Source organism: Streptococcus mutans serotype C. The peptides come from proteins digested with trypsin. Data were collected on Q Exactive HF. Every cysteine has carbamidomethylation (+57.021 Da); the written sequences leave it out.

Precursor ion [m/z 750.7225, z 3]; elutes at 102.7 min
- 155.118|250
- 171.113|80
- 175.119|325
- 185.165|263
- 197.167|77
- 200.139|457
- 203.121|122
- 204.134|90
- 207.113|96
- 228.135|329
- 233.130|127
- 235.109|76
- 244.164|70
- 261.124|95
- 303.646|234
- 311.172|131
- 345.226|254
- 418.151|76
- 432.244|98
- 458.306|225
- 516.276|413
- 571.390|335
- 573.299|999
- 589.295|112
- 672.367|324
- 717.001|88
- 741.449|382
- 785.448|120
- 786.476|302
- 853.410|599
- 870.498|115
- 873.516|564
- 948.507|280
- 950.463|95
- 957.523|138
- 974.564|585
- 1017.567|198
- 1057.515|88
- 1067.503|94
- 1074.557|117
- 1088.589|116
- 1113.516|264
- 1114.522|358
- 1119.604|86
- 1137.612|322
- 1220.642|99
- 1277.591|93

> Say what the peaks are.
175.119 (y1); 345.226 (y3); 458.306 (y4); 571.390 (y5); 786.476 (y7); 873.516 (y8); 974.564 (y9); 1137.612 (y10); 853.410 (b7); 950.463 (b8); 1113.516 (b9); 957.523 (y9-NH3); 1119.604 (y10-H2O); 1114.522 (b9+i)

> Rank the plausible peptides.
KIFDFSDPYYTSNTLLAVR
Match confidence: 99%
Another precursor seems to contribute: NITISVNQGEFVYLVGPSGAGK/3 at m/z 750.73, with 204.134 (y2); 228.135 (b2); 516.276 (y6); 573.299 (y7); 672.367 (y8); 785.448 (y9)